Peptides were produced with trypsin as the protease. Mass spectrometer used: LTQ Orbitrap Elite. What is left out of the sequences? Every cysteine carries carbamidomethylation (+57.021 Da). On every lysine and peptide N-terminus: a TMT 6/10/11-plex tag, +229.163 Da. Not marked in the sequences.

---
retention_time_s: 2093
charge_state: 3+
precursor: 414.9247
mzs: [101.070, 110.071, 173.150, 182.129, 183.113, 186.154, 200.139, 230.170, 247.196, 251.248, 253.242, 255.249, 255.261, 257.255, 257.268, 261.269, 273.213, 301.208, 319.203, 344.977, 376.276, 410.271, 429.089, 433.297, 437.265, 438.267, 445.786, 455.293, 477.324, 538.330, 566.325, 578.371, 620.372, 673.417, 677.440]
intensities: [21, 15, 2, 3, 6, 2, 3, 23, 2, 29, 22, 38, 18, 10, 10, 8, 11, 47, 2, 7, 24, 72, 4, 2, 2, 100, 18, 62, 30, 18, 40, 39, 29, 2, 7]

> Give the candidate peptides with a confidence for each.
AHQVTTK (prob. 0.99)

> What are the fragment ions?
376.276 is y1; 477.324 is y2; 578.371 is y3; 677.440 is y4; 301.208 is b1; 438.267 is b2; 566.325 is b3; 273.213 is a1; 410.271 is a2; 538.330 is a3; 101.070 is Imm-Q; 110.071 is Imm-H; 230.170 is whole tag

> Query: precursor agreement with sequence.
+2.0 ppm, based on a calculated m/z of 414.9239.

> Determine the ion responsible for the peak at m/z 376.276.
What appears at m/z 376.276 is y1, namely the last residue (K), charge 1+.

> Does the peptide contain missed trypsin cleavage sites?
No missed cleavages.

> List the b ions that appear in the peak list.
b1, b2 and b3.